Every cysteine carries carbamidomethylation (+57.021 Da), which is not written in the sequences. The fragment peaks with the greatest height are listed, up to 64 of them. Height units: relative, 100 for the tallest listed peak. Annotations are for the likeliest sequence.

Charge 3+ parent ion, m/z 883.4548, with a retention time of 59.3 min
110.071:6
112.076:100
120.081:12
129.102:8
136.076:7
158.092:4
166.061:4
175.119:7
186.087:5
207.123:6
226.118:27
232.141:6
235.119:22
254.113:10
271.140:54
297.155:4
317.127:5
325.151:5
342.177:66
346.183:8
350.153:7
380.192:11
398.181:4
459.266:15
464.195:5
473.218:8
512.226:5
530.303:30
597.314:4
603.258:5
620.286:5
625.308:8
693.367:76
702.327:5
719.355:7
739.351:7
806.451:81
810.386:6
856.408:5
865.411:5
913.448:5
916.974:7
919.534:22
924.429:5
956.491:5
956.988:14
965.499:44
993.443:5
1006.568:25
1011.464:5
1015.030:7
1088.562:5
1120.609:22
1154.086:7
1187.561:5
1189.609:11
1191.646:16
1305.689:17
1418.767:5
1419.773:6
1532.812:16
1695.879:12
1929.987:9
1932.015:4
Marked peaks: y1 +R 175.119, y2 +G 232.141, y3 +N 346.183, y4 +L 459.266, y5 +A 530.303, y6 +Y 693.367, y7 +I 806.451, y8 +I 919.534, y9 +S 1006.568, y10 +N 1120.609, y11 +A 1191.646, y12 +N 1305.689, y13 +L 1418.767, y14 +N 1532.812, y15 +Y 1695.879, y16(2+) +H 916.974, y17 +P 1929.987, y17(2+) 965.499, y18(2+) +V 1015.030, y19(2+) +F 1088.562, y20(2+) +M 1154.086, y21(2+) +A 1189.609, b2 +K[Formyl]N 271.140, b2(2+) 136.076, b3 +A 342.177, b4 +M 473.218, b5 +F 620.286, b6 +V 719.355, b15(2+) 865.411, y1-NH3 158.092, y17-H2O(2+) 956.491, y17-NH3(2+) 956.988, b2-NH3 254.113, b3-NH3 325.151, b5-NH3 603.258, b6-NH3 702.327, b15-H2O(2+) 856.408, a1 129.102, internal NA 186.087, internal PH-CO 207.123, internal PH 235.119, internal NAM 317.127, internal AMF 350.153, internal PHY 398.181, internal NAMF 464.195, internal PHYN 512.226, internal PHYNL 625.308, internal PHYNLN 739.351, immonium H 110.071, immonium F 120.081, y13 isotope 1419.773
Suggested sequence: K[Formyl]NAMFVPHYNLNANSIIYALNGR
Match probability: 85%
Close rivals: none
PTMs: formylation on K1
Molecular formula: C119H182N34O33S
Theoretical neutral mass: 2647.3329 Da
Explained intensity: 80%
Observed mass: 2647.343 Da

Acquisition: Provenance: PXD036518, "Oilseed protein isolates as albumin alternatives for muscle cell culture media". Conditions of this sample: organism: Glycine max; material: soybean protein isolate; extract: alkaline extraction, acid precipitation, soluble at pH 7.2, ultrafiltration 3 kDa. Proteolytic enzyme: trypsin. The spectra come from Orbitrap Exploris 480, and fragmentation was by HCD.